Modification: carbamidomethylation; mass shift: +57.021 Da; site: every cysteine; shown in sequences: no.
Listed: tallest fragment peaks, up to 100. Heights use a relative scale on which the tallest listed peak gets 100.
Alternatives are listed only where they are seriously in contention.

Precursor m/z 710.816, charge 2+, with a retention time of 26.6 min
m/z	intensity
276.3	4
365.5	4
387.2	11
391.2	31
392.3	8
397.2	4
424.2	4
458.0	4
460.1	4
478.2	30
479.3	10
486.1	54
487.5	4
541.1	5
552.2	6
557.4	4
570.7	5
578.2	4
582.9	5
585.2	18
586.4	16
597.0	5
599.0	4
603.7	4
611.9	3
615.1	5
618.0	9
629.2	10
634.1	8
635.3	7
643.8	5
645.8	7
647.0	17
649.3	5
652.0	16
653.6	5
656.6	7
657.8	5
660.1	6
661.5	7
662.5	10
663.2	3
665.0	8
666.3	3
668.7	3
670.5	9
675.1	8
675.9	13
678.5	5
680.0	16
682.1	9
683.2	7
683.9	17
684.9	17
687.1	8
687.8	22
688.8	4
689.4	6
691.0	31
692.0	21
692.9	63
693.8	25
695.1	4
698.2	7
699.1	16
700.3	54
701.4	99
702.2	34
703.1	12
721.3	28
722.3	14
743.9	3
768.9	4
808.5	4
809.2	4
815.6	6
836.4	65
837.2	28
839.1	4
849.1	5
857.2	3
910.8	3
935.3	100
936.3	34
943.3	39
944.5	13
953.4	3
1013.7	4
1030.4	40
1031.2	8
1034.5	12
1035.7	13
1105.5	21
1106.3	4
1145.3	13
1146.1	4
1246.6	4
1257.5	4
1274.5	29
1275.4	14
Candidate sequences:
* GEEAVVDGWSN[Deamidated]EK | 0.98
Explained intensity: 53%; Cleavages seen: 10 of 12; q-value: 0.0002; Species: Eubacterium limosum
Peak assignments: [(391.2, "y3 +N[Deamidated]EK"), (478.2, "y4 +S"), (721.3, "y6 +GW"), (836.4, "y7 +D"), (935.3, "y8 +V"), (1034.5, "y9 +V"), (1105.5, "y10 +A"), (618.0, "y11^2+ +E"), (387.2, "b4"), (486.1, "b5 +V"), (585.2, "b6 +V"), (700.3, "b7 +D"), (943.3, "b9 +GW"), (1030.4, "b10 +S"), (1145.3, "b11 +N[Deamidated]"), (1274.5, "b12 +E"), (1257.5, "b12-NH3"), (701.4, "precursor-H2O^2+"), (392.3, "y3 13C"), (479.3, "y4 13C"), (722.3, "y6 13C"), (936.3, "y8 13C"), (944.5, "b9 13C"), (1031.2, "b10 13C"), (1106.3, "y10 13C"), (1146.1, "b11 13C"), (1275.4, "b12 13C")]

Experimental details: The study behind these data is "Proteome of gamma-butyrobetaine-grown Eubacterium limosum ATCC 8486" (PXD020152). In terms of species, the sample is from Eubacterium limosum. The digesting enzyme was trypsin. MS/MS acquired on Orbitrap Fusion. Fragment tolerance: 0.5 m/z.